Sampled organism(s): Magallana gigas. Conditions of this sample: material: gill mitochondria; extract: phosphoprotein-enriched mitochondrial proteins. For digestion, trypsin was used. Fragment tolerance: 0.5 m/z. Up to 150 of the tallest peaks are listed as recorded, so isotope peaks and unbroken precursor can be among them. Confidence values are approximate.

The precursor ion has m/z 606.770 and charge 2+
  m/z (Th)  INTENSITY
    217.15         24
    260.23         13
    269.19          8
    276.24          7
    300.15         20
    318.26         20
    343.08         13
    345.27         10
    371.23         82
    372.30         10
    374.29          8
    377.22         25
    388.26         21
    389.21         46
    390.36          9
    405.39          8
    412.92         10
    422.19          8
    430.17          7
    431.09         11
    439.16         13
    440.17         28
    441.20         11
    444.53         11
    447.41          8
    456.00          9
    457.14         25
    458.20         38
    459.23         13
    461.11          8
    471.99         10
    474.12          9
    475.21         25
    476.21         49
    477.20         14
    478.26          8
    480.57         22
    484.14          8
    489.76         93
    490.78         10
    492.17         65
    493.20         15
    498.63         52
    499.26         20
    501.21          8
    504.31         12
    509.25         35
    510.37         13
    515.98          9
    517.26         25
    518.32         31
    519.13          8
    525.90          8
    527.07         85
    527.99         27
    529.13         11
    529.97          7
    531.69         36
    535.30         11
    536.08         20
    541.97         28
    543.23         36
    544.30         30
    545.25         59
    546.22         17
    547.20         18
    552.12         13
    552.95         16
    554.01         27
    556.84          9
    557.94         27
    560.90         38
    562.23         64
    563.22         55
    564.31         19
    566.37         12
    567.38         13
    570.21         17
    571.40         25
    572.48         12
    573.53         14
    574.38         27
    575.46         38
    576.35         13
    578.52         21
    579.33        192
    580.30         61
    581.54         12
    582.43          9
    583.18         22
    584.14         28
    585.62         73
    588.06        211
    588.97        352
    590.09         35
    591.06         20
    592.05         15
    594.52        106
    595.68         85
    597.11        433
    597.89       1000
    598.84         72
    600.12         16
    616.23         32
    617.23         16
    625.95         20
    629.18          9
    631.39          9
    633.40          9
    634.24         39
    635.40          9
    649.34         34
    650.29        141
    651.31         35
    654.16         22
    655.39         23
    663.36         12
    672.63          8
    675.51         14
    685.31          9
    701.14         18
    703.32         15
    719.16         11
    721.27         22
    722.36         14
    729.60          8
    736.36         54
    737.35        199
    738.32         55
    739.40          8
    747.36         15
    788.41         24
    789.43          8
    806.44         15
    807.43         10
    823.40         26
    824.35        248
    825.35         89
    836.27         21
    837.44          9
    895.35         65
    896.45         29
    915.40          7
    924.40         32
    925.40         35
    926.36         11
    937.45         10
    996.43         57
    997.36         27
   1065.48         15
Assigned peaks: 377.22 is y_3; 492.17 is y_4; 579.33 is y_5; 650.29 is y_6; 737.35 is y_7; 824.35 is y_8; 895.35 is y_9; 996.43 is y_10; 217.15 is b_2; 389.21 is b_4; 476.21 is b_5; 563.22 is b_6; 634.24 is b_7; 721.27 is b_8; 836.27 is b_9; 475.21 is y_4-17; 562.23 is y_5-17; 489.76 is y_10-18^2; 371.23 is b_4-18; 458.20 is b_5-18; 545.25 is b_6-18; 616.23 is b_7-18; 597.89 is prec-18^2; 372.30 is b_4-18 iso1; 390.36 is b_4 iso1; 459.23 is b_5-18 iso1; 477.20 is b_5 iso1; 493.20 is y_4 iso1; 546.22 is b_6-18 iso1; 564.31 is b_6 iso1; 580.30 is y_5 iso1; 617.23 is b_7-18 iso1; 635.40 is b_7 iso1; 651.31 is y_6 iso1; 738.32 is y_7 iso1; 825.35 is y_8 iso1; 837.44 is b_9 iso1; 896.45 is y_9 iso1; 997.36 is y_10 iso1
Rank 1: TDTASSASDTTR
Confidence: secure, 99%
Matched intensity: 49%
Bonds covered: 8 of 11
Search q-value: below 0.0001
Residues whose order the peaks leave open: T1-D2, T10-R12